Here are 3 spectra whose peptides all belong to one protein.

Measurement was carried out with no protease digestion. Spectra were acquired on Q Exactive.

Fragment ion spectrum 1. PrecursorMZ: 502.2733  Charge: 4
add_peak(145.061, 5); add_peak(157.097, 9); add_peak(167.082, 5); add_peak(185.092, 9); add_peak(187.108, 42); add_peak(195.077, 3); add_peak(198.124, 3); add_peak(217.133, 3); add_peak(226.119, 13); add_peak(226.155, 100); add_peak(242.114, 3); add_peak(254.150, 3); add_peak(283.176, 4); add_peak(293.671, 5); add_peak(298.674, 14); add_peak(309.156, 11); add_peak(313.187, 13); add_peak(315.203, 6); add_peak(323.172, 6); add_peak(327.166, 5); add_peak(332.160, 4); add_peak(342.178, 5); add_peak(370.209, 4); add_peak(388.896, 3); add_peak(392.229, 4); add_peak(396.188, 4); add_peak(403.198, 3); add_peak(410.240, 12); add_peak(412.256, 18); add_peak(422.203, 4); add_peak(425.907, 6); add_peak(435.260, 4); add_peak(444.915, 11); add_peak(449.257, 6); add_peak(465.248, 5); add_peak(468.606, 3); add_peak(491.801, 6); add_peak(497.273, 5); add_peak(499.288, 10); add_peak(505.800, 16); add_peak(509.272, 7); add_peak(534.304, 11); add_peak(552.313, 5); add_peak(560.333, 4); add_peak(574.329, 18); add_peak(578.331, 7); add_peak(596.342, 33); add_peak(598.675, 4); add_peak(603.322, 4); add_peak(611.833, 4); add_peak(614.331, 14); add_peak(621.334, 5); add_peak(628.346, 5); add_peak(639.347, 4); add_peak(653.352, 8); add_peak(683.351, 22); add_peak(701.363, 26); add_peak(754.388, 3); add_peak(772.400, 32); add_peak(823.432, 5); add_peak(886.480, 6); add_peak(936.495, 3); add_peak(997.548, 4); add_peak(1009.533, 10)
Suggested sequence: SGPKPFSAPKPQTSPSPKPA [high]
Peak annotations:
add_peak(145.061, 5) [b2]; add_peak(157.097, 9) [internal-SP-28]; add_peak(167.082, 5) [internal-SP-18]; add_peak(185.092, 9) [internal-SP]; add_peak(187.108, 42) [y2]; add_peak(195.077, 3) [unknown]; add_peak(198.124, 3) [internal-PQ-28]; add_peak(217.133, 3) [unknown]; add_peak(226.119, 13) [internal-PQ]; add_peak(226.155, 100) [internal-PK]; add_peak(242.114, 3) [b3]; add_peak(254.150, 3) [unknown]; add_peak(283.176, 4) [internal-GPK]; add_peak(293.671, 5) [unknown]; add_peak(298.674, 14) [y6(2+)]; add_peak(309.156, 11) [internal-PQT-18]; add_peak(313.187, 13) [internal-SPK]; add_peak(315.203, 6) [y3]; add_peak(323.172, 6) [unknown]; add_peak(327.166, 5) [internal-PQT]; add_peak(332.160, 4) [internal-PFS]; add_peak(342.178, 5) [b7-18(2+)]; add_peak(370.209, 4) [b4]; add_peak(388.896, 3) [unknown]; add_peak(392.229, 4) [unknown]; add_peak(396.188, 4) [unknown]; add_peak(403.198, 3) [internal-PFSA]; add_peak(410.240, 12) [internal-PSPK]; add_peak(412.256, 18) [y4]; add_peak(422.203, 4) [unknown]; add_peak(425.907, 6) [unknown]; add_peak(435.260, 4) [unknown]; add_peak(444.915, 11) [unknown]; add_peak(449.257, 6) [unknown]; add_peak(465.248, 5) [unknown]; add_peak(468.606, 3) [unknown]; add_peak(491.801, 6) [unknown]; add_peak(497.273, 5) [unknown]; add_peak(499.288, 10) [y5]; add_peak(505.800, 16) [unknown]; add_peak(509.272, 7) [unknown]; add_peak(534.304, 11) [unknown]; add_peak(552.313, 5) [internal-PKPQT]; add_peak(560.333, 4) [unknown]; add_peak(574.329, 18) [unknown]; add_peak(578.331, 7) [y6-18]; add_peak(596.342, 33) [y6]; add_peak(598.675, 4) [unknown]; add_peak(603.322, 4) [b12-17(2+)]; add_peak(611.833, 4) [b12(2+)]; add_peak(614.331, 14) [b6]; add_peak(621.334, 5) [unknown]; add_peak(628.346, 5) [internal-PKPFSA]; add_peak(639.347, 4) [internal-PKPQTS]; add_peak(653.352, 8) [unknown]; add_peak(683.351, 22) [b7-18]; add_peak(701.363, 26) [b7]; add_peak(754.388, 3) [unknown]; add_peak(772.400, 32) [b8]; add_peak(823.432, 5) [unknown]; add_peak(886.480, 6) [unknown]; add_peak(936.495, 3) [unknown]; add_peak(997.548, 4) [b10]; add_peak(1009.533, 10) [y10]

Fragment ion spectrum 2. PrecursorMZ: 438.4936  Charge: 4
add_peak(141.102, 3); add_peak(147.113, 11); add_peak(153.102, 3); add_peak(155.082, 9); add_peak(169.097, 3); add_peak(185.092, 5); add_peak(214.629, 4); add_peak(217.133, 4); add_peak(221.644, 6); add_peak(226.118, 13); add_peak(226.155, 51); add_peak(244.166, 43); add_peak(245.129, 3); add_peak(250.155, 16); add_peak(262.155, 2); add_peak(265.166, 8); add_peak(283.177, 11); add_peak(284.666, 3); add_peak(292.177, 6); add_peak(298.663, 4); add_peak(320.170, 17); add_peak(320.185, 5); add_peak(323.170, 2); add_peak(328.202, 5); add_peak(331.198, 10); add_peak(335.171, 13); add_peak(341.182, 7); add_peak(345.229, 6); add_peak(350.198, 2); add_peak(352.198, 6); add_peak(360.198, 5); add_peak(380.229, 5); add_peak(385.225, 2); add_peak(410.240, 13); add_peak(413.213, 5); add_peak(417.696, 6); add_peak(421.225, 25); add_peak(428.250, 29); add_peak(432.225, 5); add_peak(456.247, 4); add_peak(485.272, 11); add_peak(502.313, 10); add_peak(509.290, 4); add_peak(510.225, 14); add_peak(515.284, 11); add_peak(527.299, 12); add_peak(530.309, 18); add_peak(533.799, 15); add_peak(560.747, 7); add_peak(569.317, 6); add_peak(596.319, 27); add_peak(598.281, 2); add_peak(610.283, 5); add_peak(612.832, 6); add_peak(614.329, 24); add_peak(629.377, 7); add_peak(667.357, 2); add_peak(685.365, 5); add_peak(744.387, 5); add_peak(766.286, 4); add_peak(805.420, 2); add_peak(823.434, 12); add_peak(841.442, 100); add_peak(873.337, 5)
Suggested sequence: GPKPFSAPKPQTSPSPK [high]
Peak annotations:
add_peak(141.102, 3) [internal-AP-28]; add_peak(147.113, 11) [y1]; add_peak(153.102, 3) [unknown]; add_peak(155.082, 9) [b2]; add_peak(169.097, 3) [internal-AP]; add_peak(185.092, 5) [internal-SP]; add_peak(214.629, 4) [y4(2+)]; add_peak(217.133, 4) [internal-PF-28]; add_peak(221.644, 6) [unknown]; add_peak(226.118, 13) [internal-PQ]; add_peak(226.155, 51) [y2-18]; add_peak(244.166, 43) [y2]; add_peak(245.129, 3) [internal-PF]; add_peak(250.155, 16) [unknown]; add_peak(262.155, 2) [unknown]; add_peak(265.166, 8) [b3-18]; add_peak(283.177, 11) [b3]; add_peak(284.666, 3) [unknown]; add_peak(292.177, 6) [unknown]; add_peak(298.663, 4) [b6-18(2+)]; add_peak(320.170, 17) [unknown]; add_peak(320.185, 5) [unknown]; add_peak(323.170, 2) [unknown]; add_peak(328.202, 5) [unknown]; add_peak(331.198, 10) [y3]; add_peak(335.171, 13) [unknown]; add_peak(341.182, 7) [unknown]; add_peak(345.229, 6) [unknown]; add_peak(350.198, 2) [unknown]; add_peak(352.198, 6) [unknown]; add_peak(360.198, 5) [unknown]; add_peak(380.229, 5) [b4]; add_peak(385.225, 2) [unknown]; add_peak(410.240, 13) [y4-18]; add_peak(413.213, 5) [unknown]; add_peak(417.696, 6) [unknown]; add_peak(421.225, 25) [y8(2+)]; add_peak(428.250, 29) [y4]; add_peak(432.225, 5) [unknown]; add_peak(456.247, 4) [unknown]; add_peak(485.272, 11) [y9(2+)]; add_peak(502.313, 10) [unknown]; add_peak(509.290, 4) [b5-18]; add_peak(510.225, 14) [unknown]; add_peak(515.284, 11) [y5]; add_peak(527.299, 12) [b5]; add_peak(530.309, 18) [unknown]; add_peak(533.799, 15) [y10(2+)]; add_peak(560.747, 7) [unknown]; add_peak(569.317, 6) [y11(2+)]; add_peak(596.319, 27) [b6-18]; add_peak(598.281, 2) [internal-PQTSPS]; add_peak(610.283, 5) [unknown]; add_peak(612.832, 6) [y12(2+)]; add_peak(614.329, 24) [b6]; add_peak(629.377, 7) [unknown]; add_peak(667.357, 2) [b7-18]; add_peak(685.365, 5) [b7]; add_peak(744.387, 5) [y7]; add_peak(766.286, 4) [unknown]; add_peak(805.420, 2) [unknown]; add_peak(823.434, 12) [y8-18]; add_peak(841.442, 100) [y8]; add_peak(873.337, 5) [unknown]

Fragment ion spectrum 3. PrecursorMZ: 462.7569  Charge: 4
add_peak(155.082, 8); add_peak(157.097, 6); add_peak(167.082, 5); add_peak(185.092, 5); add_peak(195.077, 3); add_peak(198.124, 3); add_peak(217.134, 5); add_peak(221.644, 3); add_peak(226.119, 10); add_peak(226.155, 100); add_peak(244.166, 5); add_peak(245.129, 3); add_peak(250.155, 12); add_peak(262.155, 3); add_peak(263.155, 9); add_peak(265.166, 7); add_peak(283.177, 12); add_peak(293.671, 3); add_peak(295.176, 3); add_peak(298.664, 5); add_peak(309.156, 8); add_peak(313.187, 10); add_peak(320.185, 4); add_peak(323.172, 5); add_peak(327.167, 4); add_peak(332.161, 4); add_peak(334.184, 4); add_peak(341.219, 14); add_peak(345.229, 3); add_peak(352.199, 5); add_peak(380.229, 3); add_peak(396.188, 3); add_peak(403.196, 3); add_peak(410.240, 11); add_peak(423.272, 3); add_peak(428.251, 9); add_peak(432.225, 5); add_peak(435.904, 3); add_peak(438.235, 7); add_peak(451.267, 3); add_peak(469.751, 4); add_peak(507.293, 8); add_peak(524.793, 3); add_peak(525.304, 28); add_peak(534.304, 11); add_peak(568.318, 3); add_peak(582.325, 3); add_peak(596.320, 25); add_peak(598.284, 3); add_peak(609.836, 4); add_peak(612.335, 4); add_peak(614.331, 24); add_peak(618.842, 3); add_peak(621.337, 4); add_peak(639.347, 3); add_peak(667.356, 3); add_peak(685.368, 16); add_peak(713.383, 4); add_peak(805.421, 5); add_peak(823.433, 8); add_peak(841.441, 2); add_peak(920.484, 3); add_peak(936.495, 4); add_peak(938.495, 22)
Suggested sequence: GPKPFSAPKPQTSPSPKP [high]
Peak annotations:
add_peak(155.082, 8) [b2]; add_peak(157.097, 6) [internal-SP-28]; add_peak(167.082, 5) [internal-SP-18]; add_peak(185.092, 5) [internal-SP]; add_peak(195.077, 3) [unknown]; add_peak(198.124, 3) [internal-PQ-28]; add_peak(217.134, 5) [internal-PF-28]; add_peak(221.644, 3) [unknown]; add_peak(226.119, 10) [internal-PQ]; add_peak(226.155, 100) [y2-18]; add_peak(244.166, 5) [y2]; add_peak(245.129, 3) [internal-PF]; add_peak(250.155, 12) [unknown]; add_peak(262.155, 3) [unknown]; add_peak(263.155, 9) [y5(2+)]; add_peak(265.166, 7) [b3-18]; add_peak(283.177, 12) [b3]; add_peak(293.671, 3) [unknown]; add_peak(295.176, 3) [internal-SPK-18]; add_peak(298.664, 5) [b6-18(2+)]; add_peak(309.156, 8) [internal-PQT-18]; add_peak(313.187, 10) [internal-SPK]; add_peak(320.185, 4) [unknown]; add_peak(323.172, 5) [unknown]; add_peak(327.167, 4) [internal-PQT]; add_peak(332.161, 4) [internal-PFS]; add_peak(334.184, 4) [b7-18(2+)]; add_peak(341.219, 14) [y3]; add_peak(345.229, 3) [unknown]; add_peak(352.199, 5) [unknown]; add_peak(380.229, 3) [b4]; add_peak(396.188, 3) [unknown]; add_peak(403.196, 3) [internal-PFSA]; add_peak(410.240, 11) [y4-18]; add_peak(423.272, 3) [unknown]; add_peak(428.251, 9) [y4]; add_peak(432.225, 5) [unknown]; add_peak(435.904, 3) [unknown]; add_peak(438.235, 7) [unknown]; add_peak(451.267, 3) [internal-PKPQ]; add_peak(469.751, 4) [y9(2+)]; add_peak(507.293, 8) [y5-18]; add_peak(524.793, 3) [y10-18(2+)]; add_peak(525.304, 28) [y5]; add_peak(534.304, 11) [unknown]; add_peak(568.318, 3) [b11(2+)]; add_peak(582.325, 3) [y11(2+)]; add_peak(596.320, 25) [b6-18]; add_peak(598.284, 3) [internal-PQTSPS]; add_peak(609.836, 4) [b12-18(2+)]; add_peak(612.335, 4) [y6]; add_peak(614.331, 24) [b6]; add_peak(618.842, 3) [b12(2+)]; add_peak(621.337, 4) [unknown]; add_peak(639.347, 3) [internal-PKPQTS]; add_peak(667.356, 3) [b7-18]; add_peak(685.368, 16) [b7]; add_peak(713.383, 4) [y7]; add_peak(805.421, 5) [unknown]; add_peak(823.433, 8) [y8-18]; add_peak(841.441, 2) [y8]; add_peak(920.484, 3) [y9-18]; add_peak(936.495, 4) [unknown]; add_peak(938.495, 22) [y9]

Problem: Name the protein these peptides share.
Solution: Adenylyl cyclase-associated protein 1 (Cap1, P40124, Mus musculus).

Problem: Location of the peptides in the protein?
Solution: SGPKPFSAPKPQTSPSPKPA (294-313), GPKPFSAPKPQTSPSPK (295-311), GPKPFSAPKPQTSPSPKP (295-312).

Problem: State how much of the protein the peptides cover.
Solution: They cover 20 of 474 residues (4%).